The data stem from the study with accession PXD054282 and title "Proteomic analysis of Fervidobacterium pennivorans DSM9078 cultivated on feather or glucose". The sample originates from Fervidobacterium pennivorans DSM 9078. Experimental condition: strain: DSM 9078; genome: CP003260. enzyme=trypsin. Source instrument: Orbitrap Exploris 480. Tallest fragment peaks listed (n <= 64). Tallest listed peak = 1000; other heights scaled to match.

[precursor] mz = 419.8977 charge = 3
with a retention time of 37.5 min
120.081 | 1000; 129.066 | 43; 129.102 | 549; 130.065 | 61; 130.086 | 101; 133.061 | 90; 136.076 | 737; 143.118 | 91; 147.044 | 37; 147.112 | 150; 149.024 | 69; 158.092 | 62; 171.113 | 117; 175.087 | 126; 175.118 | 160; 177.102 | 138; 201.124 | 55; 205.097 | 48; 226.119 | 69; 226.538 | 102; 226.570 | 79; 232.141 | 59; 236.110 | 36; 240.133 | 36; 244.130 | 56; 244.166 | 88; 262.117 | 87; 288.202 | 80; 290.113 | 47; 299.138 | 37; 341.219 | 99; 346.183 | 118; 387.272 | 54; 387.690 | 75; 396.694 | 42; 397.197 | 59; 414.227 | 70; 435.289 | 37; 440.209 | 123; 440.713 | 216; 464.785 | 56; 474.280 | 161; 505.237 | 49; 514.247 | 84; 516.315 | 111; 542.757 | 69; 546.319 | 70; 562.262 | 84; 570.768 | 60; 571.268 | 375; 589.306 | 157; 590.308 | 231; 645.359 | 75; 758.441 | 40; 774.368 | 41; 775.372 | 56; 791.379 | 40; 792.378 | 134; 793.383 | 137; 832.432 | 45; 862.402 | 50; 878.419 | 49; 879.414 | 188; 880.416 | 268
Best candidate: QQDKLEEVLR (prob. 90%)
PTMs: none
Elemental formula: C53H92N16O19
Error: -0.9 ppm
Intensity explained: 8%
Bond coverage: 6 of 9
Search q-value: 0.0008
Protein match: Indolepyruvate oxidoreductase subunit IorA (Ferpe_0303, H9UAA1)
Peak labels:
120.081 | 1000 (n/a); 129.066 | 43 (n/a); 129.102 | 549 (n/a); 130.065 | 61 (n/a); 130.086 | 101 (n/a); 133.061 | 90 (n/a); 136.076 | 737 (n/a); 143.118 | 91 (n/a); 147.044 | 37 (n/a); 147.112 | 150 (n/a); 149.024 | 69 (n/a); 158.092 | 62 (y1-17); 171.113 | 117 (n/a); 175.087 | 126 (n/a); 175.118 | 160 (y1); 177.102 | 138 (n/a); 201.124 | 55 (n/a); 205.097 | 48 (n/a); 226.119 | 69 (n/a); 226.538 | 102 (n/a); 226.570 | 79 (n/a); 232.141 | 59 (n/a); 236.110 | 36 (n/a); 240.133 | 36 (n/a); 244.130 | 56 (n/a); 244.166 | 88 (n/a); 262.117 | 87 (n/a); 288.202 | 80 (y2); 290.113 | 47 (n/a); 299.138 | 37 (n/a); 341.219 | 99 (n/a); 346.183 | 118 (n/a); 387.272 | 54 (y3); 387.690 | 75 (n/a); 396.694 | 42 (n/a); 397.197 | 59 (n/a); 414.227 | 70 (parent-17^3); 435.289 | 37 (n/a); 440.209 | 123 (n/a); 440.713 | 216 (n/a); 464.785 | 56 (n/a); 474.280 | 161 (n/a); 505.237 | 49 (n/a); 514.247 | 84 (n/a); 516.315 | 111 (y4); 542.757 | 69 (n/a); 546.319 | 70 (n/a); 562.262 | 84 (n/a); 570.768 | 60 (n/a); 571.268 | 375 (n/a); 589.306 | 157 (n/a); 590.308 | 231 (n/a); 645.359 | 75 (y5); 758.441 | 40 (y6); 774.368 | 41 (n/a); 775.372 | 56 (n/a); 791.379 | 40 (n/a); 792.378 | 134 (n/a); 793.383 | 137 (n/a); 832.432 | 45 (n/a); 862.402 | 50 (n/a); 878.419 | 49 (n/a); 879.414 | 188 (n/a); 880.416 | 268 (n/a)